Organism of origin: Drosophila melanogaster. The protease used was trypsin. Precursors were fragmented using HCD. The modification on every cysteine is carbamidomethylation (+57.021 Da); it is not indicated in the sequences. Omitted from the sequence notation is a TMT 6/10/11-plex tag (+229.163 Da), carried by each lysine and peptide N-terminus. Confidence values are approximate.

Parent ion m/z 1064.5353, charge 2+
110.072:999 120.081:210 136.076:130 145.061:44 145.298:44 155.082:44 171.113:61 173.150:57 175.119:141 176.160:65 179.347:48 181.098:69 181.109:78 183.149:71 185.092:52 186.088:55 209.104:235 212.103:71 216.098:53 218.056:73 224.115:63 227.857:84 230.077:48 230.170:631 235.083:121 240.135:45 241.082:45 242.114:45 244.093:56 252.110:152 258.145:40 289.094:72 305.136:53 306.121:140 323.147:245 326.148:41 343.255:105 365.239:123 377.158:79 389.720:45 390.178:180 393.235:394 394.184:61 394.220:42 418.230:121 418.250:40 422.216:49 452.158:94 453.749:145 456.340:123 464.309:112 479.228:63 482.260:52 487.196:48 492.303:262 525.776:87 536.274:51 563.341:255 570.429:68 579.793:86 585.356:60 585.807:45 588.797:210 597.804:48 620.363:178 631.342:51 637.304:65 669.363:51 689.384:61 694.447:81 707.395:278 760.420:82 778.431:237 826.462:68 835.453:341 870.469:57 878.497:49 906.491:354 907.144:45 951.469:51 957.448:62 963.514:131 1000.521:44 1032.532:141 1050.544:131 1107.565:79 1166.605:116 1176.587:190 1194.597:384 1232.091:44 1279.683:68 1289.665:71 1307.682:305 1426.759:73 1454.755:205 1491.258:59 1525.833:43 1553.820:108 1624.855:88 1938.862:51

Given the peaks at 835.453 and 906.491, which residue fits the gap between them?
The interval measures 71.038 and matches alanine (A), residue mass 71.037.

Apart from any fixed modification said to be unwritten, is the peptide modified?
Modifications to report: none.

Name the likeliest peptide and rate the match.
1) YVAGSAGAGSGSLFVANHAY: confident, 99%

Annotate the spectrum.
imm(H) 110.072
imm(F) 120.081
imm(Y) 136.076
internal GS 145.061
internal VA 171.113
internal HA-CO 181.109
internal AN 186.088
internal HA 209.104
internal AGS 216.098
internal NH-CO 224.115
cleaved tag 230.170
internal GSL-H2O 240.135
internal NH 252.110
internal GSL 258.145
internal ANH 323.147
a1 365.239
y3 390.178
b1 393.235
internal ANHA 394.184
internal VANH 422.216
a2 464.309
y4-NH3 487.196
b2 492.303
b3 563.341
b4 620.363
b5-H2O 689.384
b5 707.395
b6-H2O 760.420
b6 778.431
b7 835.453
a8 878.497
b8 906.491
b9 963.514
b10-H2O 1032.532
b10 1050.544
b11 1107.565
a12 1166.605
b12-H2O 1176.587
b12 1194.597
a13 1279.683
b13-H2O 1289.665
b13 1307.682
a14 1426.759
b14 1454.755
a15 1525.833
b15 1553.820
b16 1624.855